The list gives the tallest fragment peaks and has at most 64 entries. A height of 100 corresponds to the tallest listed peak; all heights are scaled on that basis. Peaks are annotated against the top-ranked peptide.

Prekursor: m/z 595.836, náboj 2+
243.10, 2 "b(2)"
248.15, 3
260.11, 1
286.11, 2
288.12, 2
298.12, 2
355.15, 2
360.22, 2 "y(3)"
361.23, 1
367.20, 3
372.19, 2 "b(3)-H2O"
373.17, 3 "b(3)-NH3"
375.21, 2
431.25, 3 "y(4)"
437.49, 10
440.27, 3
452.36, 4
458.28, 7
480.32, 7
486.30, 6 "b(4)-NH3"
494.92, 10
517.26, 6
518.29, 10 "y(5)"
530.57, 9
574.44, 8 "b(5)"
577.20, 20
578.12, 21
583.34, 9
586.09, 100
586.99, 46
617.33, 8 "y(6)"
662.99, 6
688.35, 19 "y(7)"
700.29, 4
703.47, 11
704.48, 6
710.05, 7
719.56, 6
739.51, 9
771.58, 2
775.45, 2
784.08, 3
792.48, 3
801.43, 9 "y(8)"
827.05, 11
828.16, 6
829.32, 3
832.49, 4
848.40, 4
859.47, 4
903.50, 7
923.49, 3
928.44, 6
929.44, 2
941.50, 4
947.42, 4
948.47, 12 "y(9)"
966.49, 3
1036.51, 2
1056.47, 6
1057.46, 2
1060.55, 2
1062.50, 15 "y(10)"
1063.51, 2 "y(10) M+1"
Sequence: KNFIAVSAANR 99%
Mods: none | Elemental formula: C52H87N17O15 | Monoisotopic mass: 1189.6568 Da | Share of listed intensity explained: 20% | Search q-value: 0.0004 | Measured neutral mass: 1189.657 Da | Order not fixed by the main ion series: A9-R11

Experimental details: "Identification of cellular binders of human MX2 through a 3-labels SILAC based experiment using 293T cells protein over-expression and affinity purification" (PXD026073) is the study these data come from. organism=Homo sapiens. The sample: strain: 293T; material: cell lysate; extract: streptavidin affinity purification. Digestion: trypsin. Spectra from LTQ Orbitrap Velos. Fragment tolerance: 0.5 m/z.